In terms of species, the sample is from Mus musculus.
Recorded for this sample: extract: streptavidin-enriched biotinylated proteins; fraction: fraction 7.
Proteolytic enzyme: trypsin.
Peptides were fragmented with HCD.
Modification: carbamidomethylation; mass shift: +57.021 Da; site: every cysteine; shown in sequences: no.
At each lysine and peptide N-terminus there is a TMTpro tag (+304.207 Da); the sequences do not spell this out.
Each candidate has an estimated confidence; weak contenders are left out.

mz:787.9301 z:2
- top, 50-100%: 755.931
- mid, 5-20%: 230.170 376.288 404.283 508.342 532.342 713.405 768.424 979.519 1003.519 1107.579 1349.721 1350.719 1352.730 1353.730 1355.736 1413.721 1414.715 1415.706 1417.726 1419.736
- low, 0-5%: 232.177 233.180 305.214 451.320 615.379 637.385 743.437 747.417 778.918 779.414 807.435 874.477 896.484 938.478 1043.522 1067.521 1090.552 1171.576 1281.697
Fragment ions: y1 at 451.320 | y2 at 508.342 | y3 at 637.385 | y4 at 768.424 | y5 at 896.484 | y6 at 1043.522 | y7 at 1171.576 | b1 at 404.283 | b2 at 532.342 | b4 at 807.435 | b5 at 938.478 | b6 at 1067.521 | y6-CH4SO at 979.519 | y7-CH4SO at 1107.579 | b3-CH4SO at 615.379 | b4-CH4SO at 743.437 | b5-CH4SO at 874.477 | b6-CH4SO at 1003.519 | a1 at 376.288 | p-CH4SO²⁺ at 755.931 | p-H2O²⁺ at 778.918 | p-NH3²⁺ at 779.414 | intact tag at 305.214
Possible sequences: {"VQM[Oxidation]QMEGK": "secure, 99%"}
Calculated monoisotopic mass: 1573.8453 Da
Error: +0.2 ppm
Intensity explained: 62%
Backbone bonds with an ion: 7 of 7
From protein: Mitochondrial uncoupling protein 4 (Slc25a27, Q9D6D0)
Location: 152-159
Measured neutral mass: 1573.846 Da
Order not shown by the fragments: none